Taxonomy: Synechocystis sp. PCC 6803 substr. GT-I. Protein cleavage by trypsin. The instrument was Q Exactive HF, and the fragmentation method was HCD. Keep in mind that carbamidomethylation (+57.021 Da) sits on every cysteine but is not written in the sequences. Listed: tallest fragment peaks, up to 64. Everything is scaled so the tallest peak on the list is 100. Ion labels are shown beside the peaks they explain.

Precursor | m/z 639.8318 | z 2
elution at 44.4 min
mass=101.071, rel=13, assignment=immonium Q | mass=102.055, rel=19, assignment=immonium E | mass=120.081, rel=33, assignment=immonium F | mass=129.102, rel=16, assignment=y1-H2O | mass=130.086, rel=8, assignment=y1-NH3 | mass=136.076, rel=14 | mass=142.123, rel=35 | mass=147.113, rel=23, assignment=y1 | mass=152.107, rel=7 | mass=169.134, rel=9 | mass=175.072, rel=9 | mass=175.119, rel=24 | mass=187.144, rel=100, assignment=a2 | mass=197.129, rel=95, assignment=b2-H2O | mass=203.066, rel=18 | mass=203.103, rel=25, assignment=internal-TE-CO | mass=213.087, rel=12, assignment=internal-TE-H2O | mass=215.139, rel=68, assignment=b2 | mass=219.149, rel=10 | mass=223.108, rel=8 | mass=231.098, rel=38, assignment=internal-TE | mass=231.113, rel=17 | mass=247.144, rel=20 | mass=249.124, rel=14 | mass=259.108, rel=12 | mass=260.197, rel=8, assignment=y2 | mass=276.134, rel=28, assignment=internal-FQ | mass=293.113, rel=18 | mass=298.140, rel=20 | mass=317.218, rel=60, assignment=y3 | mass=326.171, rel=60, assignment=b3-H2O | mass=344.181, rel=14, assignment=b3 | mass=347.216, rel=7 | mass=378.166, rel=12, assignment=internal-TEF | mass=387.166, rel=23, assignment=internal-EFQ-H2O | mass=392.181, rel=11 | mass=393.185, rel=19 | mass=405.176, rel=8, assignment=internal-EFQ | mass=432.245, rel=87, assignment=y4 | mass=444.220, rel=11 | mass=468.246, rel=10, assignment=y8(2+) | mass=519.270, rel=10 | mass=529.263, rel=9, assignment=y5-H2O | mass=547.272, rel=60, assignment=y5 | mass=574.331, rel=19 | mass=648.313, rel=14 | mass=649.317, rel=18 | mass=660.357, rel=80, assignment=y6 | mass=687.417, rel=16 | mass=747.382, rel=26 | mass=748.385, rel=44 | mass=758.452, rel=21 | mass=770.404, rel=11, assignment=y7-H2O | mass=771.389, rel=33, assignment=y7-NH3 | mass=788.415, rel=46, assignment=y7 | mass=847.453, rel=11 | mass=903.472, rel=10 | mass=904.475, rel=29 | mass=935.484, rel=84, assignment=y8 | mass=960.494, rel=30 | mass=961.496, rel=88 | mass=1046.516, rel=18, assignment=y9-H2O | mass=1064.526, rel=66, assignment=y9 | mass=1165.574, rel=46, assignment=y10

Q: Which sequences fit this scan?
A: ITEFQLDN(+0.98)GLK, secure